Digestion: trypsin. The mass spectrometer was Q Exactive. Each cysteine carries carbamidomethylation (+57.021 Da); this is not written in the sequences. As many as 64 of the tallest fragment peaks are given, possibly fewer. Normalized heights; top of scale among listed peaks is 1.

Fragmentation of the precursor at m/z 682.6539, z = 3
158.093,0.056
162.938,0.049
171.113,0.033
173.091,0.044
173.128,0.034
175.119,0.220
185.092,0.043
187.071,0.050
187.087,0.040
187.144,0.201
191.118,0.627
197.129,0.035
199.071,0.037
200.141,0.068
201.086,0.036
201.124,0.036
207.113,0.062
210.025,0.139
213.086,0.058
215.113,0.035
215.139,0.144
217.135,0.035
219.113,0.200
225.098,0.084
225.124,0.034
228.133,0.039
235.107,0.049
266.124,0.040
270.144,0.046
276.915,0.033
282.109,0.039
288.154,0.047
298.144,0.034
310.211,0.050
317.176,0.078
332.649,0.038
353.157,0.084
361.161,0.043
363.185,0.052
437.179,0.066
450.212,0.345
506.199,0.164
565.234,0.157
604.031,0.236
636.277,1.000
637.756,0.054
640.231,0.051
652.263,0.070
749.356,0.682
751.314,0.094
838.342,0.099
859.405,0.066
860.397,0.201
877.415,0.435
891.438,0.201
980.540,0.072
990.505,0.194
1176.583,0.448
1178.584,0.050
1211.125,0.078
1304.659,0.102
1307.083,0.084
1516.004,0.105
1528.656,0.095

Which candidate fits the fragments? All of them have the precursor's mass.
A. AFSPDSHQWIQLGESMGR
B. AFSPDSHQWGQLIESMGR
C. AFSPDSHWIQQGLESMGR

Answer: A, AFSPDSHQWIQLGESMGR.

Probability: 99%
Fragment matches: y1-NH3 158.093, int LG 171.113, y1 175.119, int SP 185.092, int GE 187.071, a2 191.118, int FS-CO 207.113, int PD 213.086, y2-NH3 215.113, b2 219.113, int SH 225.098, int FS 235.107, int HQ 266.124, int SHQ 353.157, y3 363.185, int PDSH 437.179, y4 450.212, int PDSHQ 565.234, y6 636.277, y7 749.356, int PDSHQW 751.314, y8-H2O 859.405, y8-NH3 860.397, y8 877.415, y9 990.505, y10 1176.583